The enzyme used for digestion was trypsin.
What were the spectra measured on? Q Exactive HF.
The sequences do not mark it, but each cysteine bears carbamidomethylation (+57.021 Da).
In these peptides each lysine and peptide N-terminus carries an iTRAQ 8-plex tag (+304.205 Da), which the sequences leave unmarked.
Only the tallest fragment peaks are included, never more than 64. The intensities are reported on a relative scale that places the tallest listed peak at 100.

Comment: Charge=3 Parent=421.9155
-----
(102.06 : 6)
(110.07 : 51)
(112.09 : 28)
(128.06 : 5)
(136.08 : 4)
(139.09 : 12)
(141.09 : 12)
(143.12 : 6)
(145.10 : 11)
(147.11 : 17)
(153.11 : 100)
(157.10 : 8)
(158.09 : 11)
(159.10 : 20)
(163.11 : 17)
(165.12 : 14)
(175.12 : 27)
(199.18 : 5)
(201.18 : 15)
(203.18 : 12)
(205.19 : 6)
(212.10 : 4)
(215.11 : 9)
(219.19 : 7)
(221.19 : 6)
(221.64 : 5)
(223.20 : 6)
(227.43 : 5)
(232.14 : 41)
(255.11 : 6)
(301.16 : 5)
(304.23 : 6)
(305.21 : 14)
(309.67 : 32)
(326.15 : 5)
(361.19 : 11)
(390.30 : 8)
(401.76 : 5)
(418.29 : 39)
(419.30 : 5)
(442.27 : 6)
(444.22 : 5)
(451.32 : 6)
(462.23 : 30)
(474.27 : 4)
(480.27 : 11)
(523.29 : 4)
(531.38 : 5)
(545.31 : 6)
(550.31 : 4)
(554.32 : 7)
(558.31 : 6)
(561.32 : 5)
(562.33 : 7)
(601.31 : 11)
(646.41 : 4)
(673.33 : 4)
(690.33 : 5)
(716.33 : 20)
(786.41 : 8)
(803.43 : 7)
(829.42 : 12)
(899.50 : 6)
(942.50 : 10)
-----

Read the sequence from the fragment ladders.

The precursor has m/z 421.9155 and charge 3+, which gives a neutral mass of 1262.725 Da.

Reading the y ions from the C-terminus, with water plus a proton (19.018) as the start:
y1 175.12: +156.10 = R
y2 232.14: +57.02 = G
y3 361.19: +129.05 = E
y4 462.23: +101.04 = T
From: last y ion; to: whole peptide (MH+); difference: 801.50 = an unassigned stretch

With a proton (1.007) as the starting point, the b ladder from the N-terminus reads:
b1 418.29: +417.28 = L/I with the terminal +304.21
b2 531.38: +113.09 = L/I
b3 646.41: +115.03 = D

Between the cleavages of b 646.41 and y 462.23, by the precursor mass: 156.10 = R

The spectrum matches LLDRTEGR, whose calculated mass is 1262.725 Da. Telling L from I takes more than these masses.

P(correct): 99%
Peak labels:
Imm-E	102.06
Imm-R-NH3	112.09
y(1)-NH3	158.09
y(1)	175.12
y(2)-NH3	215.11
y(2)	232.14
y(5)-NH3^2	301.16
y(5)^2	309.67
y(3)	361.19
a(1)	390.30
b(4)^2	401.76
b(1)	418.29
y(4)-H2O	444.22
y(4)	462.23
b(2)	531.38
b(7)^2	545.31
y(5)-NH3	601.31
b(3)	646.41
y(6)-NH3	716.33
y(7)-NH3	829.42